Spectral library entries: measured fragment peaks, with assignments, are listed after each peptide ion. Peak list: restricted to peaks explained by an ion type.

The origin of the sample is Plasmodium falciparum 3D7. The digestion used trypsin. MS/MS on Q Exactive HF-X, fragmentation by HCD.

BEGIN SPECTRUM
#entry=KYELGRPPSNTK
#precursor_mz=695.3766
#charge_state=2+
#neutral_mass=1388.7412
112.09(12) immonium R-NH3
129.10(100) y1-H2O
147.11(15) y1
292.17(12) b2
421.21(13) b3
747.41(16) b6
856.47(23) y8
969.54(26) y9
1098.59(46) y10
1261.65(36) y11
END SPECTRUM
Match confidence: 0.99

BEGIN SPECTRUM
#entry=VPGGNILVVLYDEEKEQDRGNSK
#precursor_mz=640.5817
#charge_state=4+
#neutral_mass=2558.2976
185.17(18) int LV-CO
197.13(8) b2
199.14(5) int VV
213.16(15) int LV
229.09(11) int GGN
326.15(20) int PGGN
342.18(6) int GGNI
425.21(7) b5
439.23(43) int PGGNI
510.30(13) a6
538.30(46) b6
552.32(34) int PGGNIL
561.31(19) y5
634.36(23) b7-NH3
651.39(73) b7
660.32(22) y11(2+)
717.83(51) y12(2+)
750.45(67) b8
799.36(100) y13(2+)
849.52(24) b9
855.90(74) y14(2+)
905.44(61) y15(2+)
933.44(22) y8
954.97(42) y16(2+)
1011.51(25) y17(2+)
1061.53(16) y9
END SPECTRUM
Match confidence: 0.98

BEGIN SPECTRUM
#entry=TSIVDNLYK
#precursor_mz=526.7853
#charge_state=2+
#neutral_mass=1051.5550
74.06(17) a1
84.08(13) immonium K-NH3
86.10(100) immonium L/I
161.09(39) a2
185.17(23) int IV-CO
189.09(29) b2
213.16(26) int IV
284.16(14) b3-H2O
310.18(16) y2
329.15(8) int VDN
343.16(7) int DNL
423.26(4) y3
442.23(8) int IVDN
537.30(9) y4
652.33(21) y5
751.40(39) y6
864.48(17) y7
951.51(4) y8
END SPECTRUM
Match confidence: 0.99

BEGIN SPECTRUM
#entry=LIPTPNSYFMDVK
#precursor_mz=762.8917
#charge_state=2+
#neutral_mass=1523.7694
129.10(73) y1-H2O
136.08(37) immonium Y
147.11(51) y1
171.11(78) int PT-CO
199.11(68) int PT
199.18(79) a2
212.10(19) int PN
227.18(21) b2
246.18(47) y2
492.25(9) y4
542.25(9) y9-NH3(2+)
550.76(61) y9(2+)
601.28(10) y10(2+)
639.32(15) y5
649.81(10) y11(2+)
802.38(10) y6
889.41(20) y7
1003.46(18) y8
1100.51(100) y9
1201.56(13) y10
1298.61(28) y11
END SPECTRUM
Match confidence: 0.99

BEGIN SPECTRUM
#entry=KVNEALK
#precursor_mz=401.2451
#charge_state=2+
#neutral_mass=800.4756
72.08(11) immonium V
84.08(100) immonium K-NH3
86.10(24) immonium L/I
129.10(75) y1-H2O
130.09(25) y1-NH3
147.11(35) y1
211.14(3) b2-NH3
260.20(8) y2
315.13(14) int NEA
331.23(6) y3
392.73(16) p-NH3(2+)
414.20(5) int VNEA
428.22(4) int NEAL
525.27(5) b5-NH3
574.32(14) y5
638.36(2) b6-NH3
655.38(3) b6
656.37(2) y6-NH3
673.39(15) y6
END SPECTRUM
Match confidence: 0.99

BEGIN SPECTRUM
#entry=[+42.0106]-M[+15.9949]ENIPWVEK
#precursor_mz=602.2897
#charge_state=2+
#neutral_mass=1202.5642
84.08(13) immonium K-NH3
86.10(68) immonium L/I
129.10(31) y1-H2O
190.05(100) b1
244.10(16) int EN
258.15(13) y2-H2O
276.16(15) y2
284.14(15) int PW
319.10(8) b2
375.23(14) y3
383.21(17) int PWV
433.15(12) b3
482.23(6) b4-CH4SO
512.25(14) int PWVE
561.31(10) y4
658.36(65) y5
771.45(9) y6
885.49(7) y7
996.51(5) y8-H2O
1014.54(16) y8
END SPECTRUM
Match confidence: 0.99